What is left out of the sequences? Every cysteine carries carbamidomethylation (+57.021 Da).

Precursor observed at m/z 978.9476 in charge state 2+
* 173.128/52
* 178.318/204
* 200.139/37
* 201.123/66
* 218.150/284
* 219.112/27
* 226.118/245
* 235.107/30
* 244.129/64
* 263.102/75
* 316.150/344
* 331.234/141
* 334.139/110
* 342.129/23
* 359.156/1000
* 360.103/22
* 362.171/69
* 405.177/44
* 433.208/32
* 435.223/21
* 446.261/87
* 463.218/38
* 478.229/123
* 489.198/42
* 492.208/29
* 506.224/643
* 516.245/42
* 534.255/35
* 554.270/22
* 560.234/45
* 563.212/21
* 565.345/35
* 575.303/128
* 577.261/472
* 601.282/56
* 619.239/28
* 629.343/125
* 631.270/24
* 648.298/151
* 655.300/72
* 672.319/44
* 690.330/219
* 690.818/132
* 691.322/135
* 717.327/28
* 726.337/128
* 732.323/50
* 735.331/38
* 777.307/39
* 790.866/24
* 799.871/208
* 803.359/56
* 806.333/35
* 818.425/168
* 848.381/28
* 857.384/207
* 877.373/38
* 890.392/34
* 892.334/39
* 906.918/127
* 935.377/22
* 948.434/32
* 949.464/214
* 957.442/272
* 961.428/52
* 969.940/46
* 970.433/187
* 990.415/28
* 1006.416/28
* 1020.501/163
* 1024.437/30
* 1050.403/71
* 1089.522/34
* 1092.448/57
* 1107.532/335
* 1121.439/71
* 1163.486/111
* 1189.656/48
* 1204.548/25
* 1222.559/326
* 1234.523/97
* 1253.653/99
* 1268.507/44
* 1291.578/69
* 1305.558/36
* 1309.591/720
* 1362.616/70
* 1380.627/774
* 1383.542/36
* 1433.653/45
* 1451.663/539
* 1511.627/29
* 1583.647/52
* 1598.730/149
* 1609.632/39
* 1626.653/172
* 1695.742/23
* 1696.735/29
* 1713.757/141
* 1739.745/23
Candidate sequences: {"[+43.0058]-TVDFAASDSAMKDEDIAK": "leaning"}
Measured neutral mass: 1955.881 Da
Identified fragments: 218.150: y2; 331.234: y3; 446.261: y4; 575.303: y5; 690.330: y6; 818.425: y7; 949.464: y8; 1020.501: y9; 1107.532: y10; 554.270: y10^2; 1222.559: y11; 1309.591: y12; 655.300: y12^2; 1380.627: y13; 690.818: y13^2; 1451.663: y14; 726.337: y14^2; 1598.730: y15; 799.871: y15^2; 1713.757: y16; 857.384: y16^2; 906.918: y17^2; 244.129: b2; 359.156: b3; 506.224: b4; 577.261: b5; 648.298: b6; 735.331: b7; 1511.627: b14; 1626.653: b15; 1739.745: b16; 200.139: y2-H2O; 201.123: y2-NH3; 672.319: y6-H2O; 1089.522: y10-H2O; 1204.548: y11-H2O; 1291.578: y12-H2O; 1362.616: y13-H2O; 1433.653: y14-H2O; 790.866: y15-H2O^2; 1695.742: y16-H2O; 1696.735: y16-NH3; 848.381: y16-H2O^2; 226.118: b2-H2O; 990.415: b10-H2O; 1609.632: b15-NH3; 478.229: a4; 969.940: prec-H2O^2; 970.433: prec-NH3^2; 219.112: int. FA; 235.107: int. DF-CO; 263.102: int. DF; 334.139: int. DFA; 360.103: int. DED; 362.171: int. VDF; 405.177: int. DFAA; 433.208: int. VDFA; 691.322: y13^2 isotope

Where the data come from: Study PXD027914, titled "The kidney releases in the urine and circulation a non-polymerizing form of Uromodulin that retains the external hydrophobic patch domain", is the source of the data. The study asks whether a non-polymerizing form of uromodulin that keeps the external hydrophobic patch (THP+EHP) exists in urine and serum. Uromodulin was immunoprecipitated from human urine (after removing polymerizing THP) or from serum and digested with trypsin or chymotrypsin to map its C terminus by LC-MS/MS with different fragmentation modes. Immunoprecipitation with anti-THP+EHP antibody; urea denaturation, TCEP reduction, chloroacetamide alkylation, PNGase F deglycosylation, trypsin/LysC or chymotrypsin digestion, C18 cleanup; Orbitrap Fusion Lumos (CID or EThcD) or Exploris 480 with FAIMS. Conditions of this sample: organism: Homo sapiens; method: Orbitrap Fusion Lumos, trypsin digest, EThcD. Proteins were proteolysed with trypsin. Fragmentation mode: HCD.